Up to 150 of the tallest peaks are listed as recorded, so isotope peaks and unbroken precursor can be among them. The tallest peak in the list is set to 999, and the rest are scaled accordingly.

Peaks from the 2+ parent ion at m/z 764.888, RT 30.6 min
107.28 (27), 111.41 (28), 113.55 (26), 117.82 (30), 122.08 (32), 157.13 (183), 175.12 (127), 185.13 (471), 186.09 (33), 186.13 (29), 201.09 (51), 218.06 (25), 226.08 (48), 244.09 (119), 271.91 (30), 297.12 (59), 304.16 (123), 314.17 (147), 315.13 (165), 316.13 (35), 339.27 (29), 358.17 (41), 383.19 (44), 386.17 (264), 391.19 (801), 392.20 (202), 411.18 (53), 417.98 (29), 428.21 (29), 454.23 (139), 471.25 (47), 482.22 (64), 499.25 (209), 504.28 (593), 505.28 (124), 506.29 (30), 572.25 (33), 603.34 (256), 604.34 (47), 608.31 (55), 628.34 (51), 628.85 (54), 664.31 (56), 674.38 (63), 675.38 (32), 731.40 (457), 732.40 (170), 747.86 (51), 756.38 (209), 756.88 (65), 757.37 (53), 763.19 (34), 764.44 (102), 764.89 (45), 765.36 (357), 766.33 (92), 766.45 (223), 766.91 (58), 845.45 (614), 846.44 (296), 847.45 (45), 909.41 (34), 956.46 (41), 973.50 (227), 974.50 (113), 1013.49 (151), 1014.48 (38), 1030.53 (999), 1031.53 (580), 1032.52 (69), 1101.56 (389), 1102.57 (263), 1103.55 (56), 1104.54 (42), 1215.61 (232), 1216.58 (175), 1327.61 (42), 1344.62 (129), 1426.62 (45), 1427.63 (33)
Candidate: IAENAGQNGAVISER
Estimated probability: 99%
PTMs: none
Chemical formula: C62H105N21O24
Matched intensity: 81%
Bond coverage: 13 of 14
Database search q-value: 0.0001
From protein: Chaperonin GroEL 1 (groEL1, Q05972)
Position in protein: 454-468
Organism: Synechocystis sp.
Order not shown by the fragments: I1-A2
Fragment assignments: a2 at 157.13 | y1 at 175.12 | b2 at 185.13 | NA internal at 186.09 | b2 isotope at 186.13 | AE internal at 201.09 | EN-H2O internal at 226.08 | EN internal at 244.09 | AEN-H2O internal at 297.12 | y2 at 304.16 | b3 at 314.17 | AEN internal at 315.13 | AEN internal isotope at 316.13 | AENA internal at 386.17 | y3 at 391.19 | y3 isotope at 392.20 | b4-NH3 at 411.18 | b4 at 428.21 | a5 at 471.25 | b5-NH3 at 482.22 | b5 at 499.25 | y4 at 504.28 | y4 isotope at 505.28 | y5 at 603.34 | y5 isotope at 604.34 | y12++ at 608.31 | y13-NH3++ at 664.31 | y6 at 674.38 | y6 isotope at 675.38 | y7 at 731.40 | y7 isotope at 732.40 | parent-NH3++ at 756.38 | parent-NH3++ isotope at 756.88 | parent-NH3++ 2nd isotope at 757.37 | parent++ at 764.89 | y8 at 845.45 | y8 isotope at 846.44 | y8 2nd isotope at 847.45 | b10-NH3 at 909.41 | y9 at 973.50 | y9 isotope at 974.50 | y10-NH3 at 1013.49 | y10 at 1030.53 | y10 isotope at 1031.53 | y11 at 1101.56 | y11 isotope at 1102.57 | y12 at 1215.61 | y13-NH3 at 1327.61

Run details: Derived from Synechocystis sp. PCC 6803 substr. GT-S. Experimental condition: treatment: BS3 chemical cross-linking. Protease for the digest: trypsin. Instrument for these spectra: Q Exactive HF.